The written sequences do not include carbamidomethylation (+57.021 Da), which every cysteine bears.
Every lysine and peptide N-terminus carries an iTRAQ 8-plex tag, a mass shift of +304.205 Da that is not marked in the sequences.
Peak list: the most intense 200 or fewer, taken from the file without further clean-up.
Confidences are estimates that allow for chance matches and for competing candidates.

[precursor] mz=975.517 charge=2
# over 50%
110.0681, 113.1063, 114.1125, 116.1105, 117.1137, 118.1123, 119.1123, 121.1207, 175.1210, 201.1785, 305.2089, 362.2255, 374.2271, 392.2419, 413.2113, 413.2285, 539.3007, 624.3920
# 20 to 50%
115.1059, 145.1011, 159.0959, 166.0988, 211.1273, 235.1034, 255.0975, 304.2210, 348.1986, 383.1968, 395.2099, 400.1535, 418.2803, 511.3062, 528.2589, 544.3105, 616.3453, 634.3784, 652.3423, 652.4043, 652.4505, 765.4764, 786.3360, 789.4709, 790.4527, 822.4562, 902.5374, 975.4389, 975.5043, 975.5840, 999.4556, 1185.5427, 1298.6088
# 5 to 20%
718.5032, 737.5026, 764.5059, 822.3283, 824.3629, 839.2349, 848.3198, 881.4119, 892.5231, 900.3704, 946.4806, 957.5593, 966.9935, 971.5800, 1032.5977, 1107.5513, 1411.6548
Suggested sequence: SFLIWVNEEDHTR - 99%
Modified residues: only the fixed ones
Elemental formula: C81[13C]7H132N23[15N]O26
Intensity explained: 45%
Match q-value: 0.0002
Source protein: Creatine kinase U-type, mitochondrial (Ckmt1, P25809)
Protein positions: 258-270
Order not shown by the fragments: F2-L3, H11-T12
Interpreted peaks:
113.1063 reporter ion
114.1125 reporter ion
115.1059 reporter ion
116.1105 reporter ion
117.1137 reporter ion
118.1123 reporter ion
119.1123 reporter ion
121.1207 reporter ion
175.1210 y1+
392.2419 b1+
395.2099 y3-H2O+
413.2285 y3+
528.2589 y4+
624.3920 a3+
634.3784 b3-H2O+
652.4043 b3+
765.4764 b4+
786.3360 y6+
900.3704 y7+
966.9935 parent-NH3++
999.4556 y8+
1185.5427 y9+
1298.6088 y10+

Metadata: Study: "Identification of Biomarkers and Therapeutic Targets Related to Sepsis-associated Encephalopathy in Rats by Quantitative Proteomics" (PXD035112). Taxon: Rattus norvegicus. enzyme=trypsin. The spectra were recorded on TripleTOF 5600.